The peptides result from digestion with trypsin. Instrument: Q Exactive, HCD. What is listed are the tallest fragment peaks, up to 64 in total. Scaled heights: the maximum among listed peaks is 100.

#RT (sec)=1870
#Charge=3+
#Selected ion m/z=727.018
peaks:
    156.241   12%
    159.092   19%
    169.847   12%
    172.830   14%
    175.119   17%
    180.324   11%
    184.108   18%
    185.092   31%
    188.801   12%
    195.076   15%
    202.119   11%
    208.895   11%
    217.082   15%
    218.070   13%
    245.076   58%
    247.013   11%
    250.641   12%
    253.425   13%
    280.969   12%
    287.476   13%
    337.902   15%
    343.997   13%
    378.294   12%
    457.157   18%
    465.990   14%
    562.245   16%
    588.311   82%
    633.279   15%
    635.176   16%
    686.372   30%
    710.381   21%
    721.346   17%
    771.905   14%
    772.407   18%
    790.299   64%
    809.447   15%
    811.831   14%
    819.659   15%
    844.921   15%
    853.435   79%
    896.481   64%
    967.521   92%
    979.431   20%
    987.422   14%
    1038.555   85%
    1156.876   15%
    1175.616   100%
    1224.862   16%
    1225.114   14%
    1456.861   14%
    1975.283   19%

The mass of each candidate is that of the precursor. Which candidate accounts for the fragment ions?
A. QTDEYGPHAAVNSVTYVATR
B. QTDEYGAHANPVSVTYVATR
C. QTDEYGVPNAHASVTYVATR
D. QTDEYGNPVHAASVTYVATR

QTDEYGNPVHAASVTYVATR, labeled D.

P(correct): 0.99
Peak labels:
mz,ion
1175.62,y11
967.52,y9
1038.56,y10
588.31,y11²⁺
853.44,y16²⁺
790.30,b7-H2O
896.48,y8
245.08,int(DE)
686.37,y13²⁺
710.38,y6
772.41,y15²⁺ M+1
457.16,b4-NH3
721.35,prec-NH3³⁺
175.12,y1
562.25,b10-H2O²⁺
217.08,int(TD)
844.92,y16-NH3²⁺
809.45,y7
633.28,b12-H2O²⁺
771.91,y15²⁺
202.12,a2